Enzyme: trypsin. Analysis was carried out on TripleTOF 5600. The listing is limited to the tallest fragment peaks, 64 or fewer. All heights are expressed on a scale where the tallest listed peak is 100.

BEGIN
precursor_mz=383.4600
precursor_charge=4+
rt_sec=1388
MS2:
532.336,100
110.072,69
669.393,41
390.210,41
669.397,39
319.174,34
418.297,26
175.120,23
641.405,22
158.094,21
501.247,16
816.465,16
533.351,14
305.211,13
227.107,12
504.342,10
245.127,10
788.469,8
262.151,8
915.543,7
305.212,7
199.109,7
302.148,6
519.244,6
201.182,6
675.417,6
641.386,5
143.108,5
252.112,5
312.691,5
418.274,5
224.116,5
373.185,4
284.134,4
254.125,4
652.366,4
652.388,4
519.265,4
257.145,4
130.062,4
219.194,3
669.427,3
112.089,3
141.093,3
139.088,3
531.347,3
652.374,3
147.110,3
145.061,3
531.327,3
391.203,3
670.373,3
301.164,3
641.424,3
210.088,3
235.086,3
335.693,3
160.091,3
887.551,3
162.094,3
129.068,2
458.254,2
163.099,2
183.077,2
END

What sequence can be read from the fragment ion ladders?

Precursor m/z = 383.4600, charge = 4+, neutral mass = 1529.811 Da.

Starting from water plus a proton (19.018), the y series reads from the C-terminus:
y1 175.120: +156.102 = R
y2 262.151: +87.031 = S
y3 319.174: +57.023 = G
y4 390.210: +71.036 = A
y5 519.244: +129.034 = E
The whole peptide (MH+) lies 1011.57 above the last y ion, matching an unread stretch

The b series goes from the N-terminus, and its starting value is a proton (1.007):
b1 418.297: +417.290 = L/I with the terminal +304.21
b2 532.336: +114.039 = N
b3 669.397: +137.061 = H
b4 816.465: +147.068 = F
b5 915.543: +99.078 = V

The complement of y 519.244 lies 97.04 from b 915.543: P

matched_peptide = [+304.2054]-LNHFVPEAGSR; calculated_mass = 1529.826 Da. These steps cannot tell L from I.

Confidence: confident
Explained peaks: {"immonium H": 110.07, "internal-AG": 129.07, "internal-GS": 145.06, "y1-NH3": 158.09, "y3++": 160.09, "y1": 175.12, "y2-NH3": 245.13, "y2": 262.15, "y3-H2O": 301.16, "y3-NH3": 302.15, "intact tag": 305.21, "y3": 319.17, "y4-NH3": 373.19, "y4": 390.21, "b1": 418.30, "y5-H2O": 501.25, "a2": 504.34, "y5": 519.24, "b2": 532.34, "a3": 641.41, "b3-NH3": 652.37, "b3": 669.40, "a4": 788.47, "b4": 816.47, "b5": 915.54}